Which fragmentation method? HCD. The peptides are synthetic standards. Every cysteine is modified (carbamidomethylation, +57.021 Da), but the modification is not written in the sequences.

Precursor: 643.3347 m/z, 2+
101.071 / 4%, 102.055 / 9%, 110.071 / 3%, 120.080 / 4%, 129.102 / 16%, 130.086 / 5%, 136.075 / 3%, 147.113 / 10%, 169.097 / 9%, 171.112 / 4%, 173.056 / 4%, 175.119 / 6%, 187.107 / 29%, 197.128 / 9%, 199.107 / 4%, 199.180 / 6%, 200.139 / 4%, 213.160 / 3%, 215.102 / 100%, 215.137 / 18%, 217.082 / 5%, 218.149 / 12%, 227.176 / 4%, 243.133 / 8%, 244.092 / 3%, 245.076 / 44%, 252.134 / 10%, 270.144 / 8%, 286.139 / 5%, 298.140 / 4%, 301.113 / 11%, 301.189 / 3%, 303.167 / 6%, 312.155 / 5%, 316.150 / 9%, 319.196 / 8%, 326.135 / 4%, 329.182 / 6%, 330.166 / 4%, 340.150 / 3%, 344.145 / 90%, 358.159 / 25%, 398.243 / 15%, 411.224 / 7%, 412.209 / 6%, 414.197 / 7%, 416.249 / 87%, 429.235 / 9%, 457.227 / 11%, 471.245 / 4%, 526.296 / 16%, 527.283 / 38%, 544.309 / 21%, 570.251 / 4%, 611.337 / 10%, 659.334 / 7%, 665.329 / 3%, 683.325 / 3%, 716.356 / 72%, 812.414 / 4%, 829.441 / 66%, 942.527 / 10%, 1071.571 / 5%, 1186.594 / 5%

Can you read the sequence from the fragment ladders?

The neutral mass calculated from the precursor m/z 643.3347 and charge 2+ is 1284.655 Da.

y series read C-terminus first; origin at water plus a proton (19.018):
y1 147.113: +128.095 = K
y2 218.149: +71.036 = A
y3 319.196: +101.047 = T
y4 416.249: +97.053 = P
y5 544.309: +128.060 = Q
y6 659.334: +115.025 = D
y7 716.356: +57.022 = G
y8 829.441: +113.085 = L/I
y9 942.527: +113.086 = L/I
y10 1071.571: +129.044 = E
y11 1186.594: +115.023 = D
Last y ion to MH+: 99.07 = V

The b-ion series, read from the N-terminus, with a start of 1.007 (one proton):
b2 215.102: +214.095 = a gap consistent with D + V
b3 344.145: +129.043 = E
b4 457.227: +113.082 = L/I

It matches VDEILGDQPTAK, which is 1284.656 Da by calculation. The masses do not tell L from I, so that choice is not read from the ladders.

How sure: almost certain, 99%
Peaks accounted for:
y1: 147.113
y2: 218.149
y3: 319.196
y4: 416.249
y5: 544.309
y6: 659.334
y7: 716.356
y8: 829.441
y9: 942.527
y10: 1071.571
y11: 1186.594
b2: 215.102
b3: 344.145
b4: 457.227
y1-18: 129.102
y1-17: 130.086
y2-18: 200.139
y3-18: 301.189
y4-18: 398.243
y5-18: 526.296
y5-17: 527.283
y8-17: 812.414
b3-18: 326.135
a2: 187.107
a3: 316.150
a4: 429.235
int. LG: 171.112
int. GD: 173.056
int. PT: 199.107
int. IL-28: 199.180
int. EI-28: 215.137
int. DE-28: 217.082
int. IL: 227.176
int. EI: 243.133
int. DQ: 244.092
int. DE: 245.076
int. PTA-18: 252.134
int. PTA: 270.144
int. LGD: 286.139
int. GDQ: 301.113
int. DEI-18: 340.150
int. DEI: 358.159
int. LGDQ: 414.197
int. DEIL: 471.245
Imm-Q: 101.071
Imm-E: 102.055